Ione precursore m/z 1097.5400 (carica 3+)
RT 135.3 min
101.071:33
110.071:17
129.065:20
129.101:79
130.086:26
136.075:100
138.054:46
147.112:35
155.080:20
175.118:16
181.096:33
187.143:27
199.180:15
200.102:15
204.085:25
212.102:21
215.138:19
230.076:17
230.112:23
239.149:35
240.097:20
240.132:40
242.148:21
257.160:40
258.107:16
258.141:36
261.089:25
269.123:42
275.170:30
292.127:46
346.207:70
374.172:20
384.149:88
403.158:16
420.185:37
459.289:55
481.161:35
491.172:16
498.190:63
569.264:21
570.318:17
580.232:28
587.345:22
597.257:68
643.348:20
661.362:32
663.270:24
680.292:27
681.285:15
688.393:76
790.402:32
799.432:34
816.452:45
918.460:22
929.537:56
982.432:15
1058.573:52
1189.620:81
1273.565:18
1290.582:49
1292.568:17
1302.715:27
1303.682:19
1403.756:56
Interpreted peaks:
101.07,imm Q
129.10,y1-18
130.09,y1-17
136.08,imm Y
147.11,y1
155.08,internal PG
187.14,internal TI-28
200.10,internal AQ
212.10,internal NP
215.14,internal TI
230.08,internal ND
230.11,internal QT
240.10,internal EQ-18
242.15,internal LQ
257.16,y2-18
258.11,internal EQ
258.14,y2-17
261.09,internal ME
269.12,internal NPG
275.17,y2
292.13,b2
346.21,y3
374.17,internal IME
384.15,internal PGND
403.16,b3-17
420.19,b3
459.29,y4
498.19,internal PGNDN
570.32,y5-17
587.35,y5
597.26,internal PGNDNV
643.35,b5-18
661.36,b5
688.39,y6
790.40,b6
799.43,y7-17
816.45,y7
918.46,b7
929.54,y8
1058.57,y9
1189.62,y10
1273.57,b10-17
1290.58,b10
1403.76,y12
Suggested sequence: YQQKLEQEENPGNDNVTIMELQTQLAQK at M+1
Chance of being right: 0.85
Modifications: none
Molecular formula: C139H225N39O51S
Theoretical neutral mass: 3288.5932 Da
Source protein: Golgin subfamily A member 4 (GOLGA4, Q13439)
Residues whose order the peaks leave open: Y1-Q2, K4-L5, E8-N10, P11-V16, T17-I18

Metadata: The sample comes from Homo sapiens. The proteins had been digested by trypsin. Fragmentation method: HCD.